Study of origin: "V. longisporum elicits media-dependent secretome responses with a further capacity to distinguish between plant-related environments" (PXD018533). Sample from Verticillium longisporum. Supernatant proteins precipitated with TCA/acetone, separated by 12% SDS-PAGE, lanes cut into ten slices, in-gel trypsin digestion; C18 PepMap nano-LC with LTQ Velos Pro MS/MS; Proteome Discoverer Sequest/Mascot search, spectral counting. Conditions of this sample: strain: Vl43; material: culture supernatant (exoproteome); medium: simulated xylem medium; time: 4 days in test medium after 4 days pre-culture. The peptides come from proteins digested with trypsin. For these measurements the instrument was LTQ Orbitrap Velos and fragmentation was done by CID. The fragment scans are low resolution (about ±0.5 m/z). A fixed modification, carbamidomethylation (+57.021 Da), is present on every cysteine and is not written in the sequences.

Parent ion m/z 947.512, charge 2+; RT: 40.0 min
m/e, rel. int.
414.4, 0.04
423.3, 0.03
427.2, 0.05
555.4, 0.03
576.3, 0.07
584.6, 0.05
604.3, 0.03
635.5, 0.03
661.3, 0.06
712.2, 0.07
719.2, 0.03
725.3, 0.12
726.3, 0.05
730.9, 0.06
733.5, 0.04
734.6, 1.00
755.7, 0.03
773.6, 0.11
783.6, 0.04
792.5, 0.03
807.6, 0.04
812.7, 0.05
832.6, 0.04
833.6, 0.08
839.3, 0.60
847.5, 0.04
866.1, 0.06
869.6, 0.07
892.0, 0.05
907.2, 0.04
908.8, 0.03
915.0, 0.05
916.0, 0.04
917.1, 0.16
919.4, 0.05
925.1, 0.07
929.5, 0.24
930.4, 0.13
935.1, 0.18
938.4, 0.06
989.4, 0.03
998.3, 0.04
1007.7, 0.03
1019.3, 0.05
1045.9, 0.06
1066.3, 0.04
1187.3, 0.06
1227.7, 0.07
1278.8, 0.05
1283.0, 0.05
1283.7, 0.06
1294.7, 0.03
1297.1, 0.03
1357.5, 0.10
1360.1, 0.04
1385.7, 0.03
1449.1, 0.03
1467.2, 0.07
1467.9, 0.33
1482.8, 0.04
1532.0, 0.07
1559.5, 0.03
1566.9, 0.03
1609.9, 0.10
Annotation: y8 (812.7), y9 +G (869.6), y12 +TQE (1227.7), y14 +PE(me) (1467.9), y14++ (734.6), y16++ +PI (839.3), b4 (427.2), b12 (1278.8), y14-H2O++ (725.3)
Matches: {"SEPIPE(me)TQEGPVTVVVAK": "long shot"}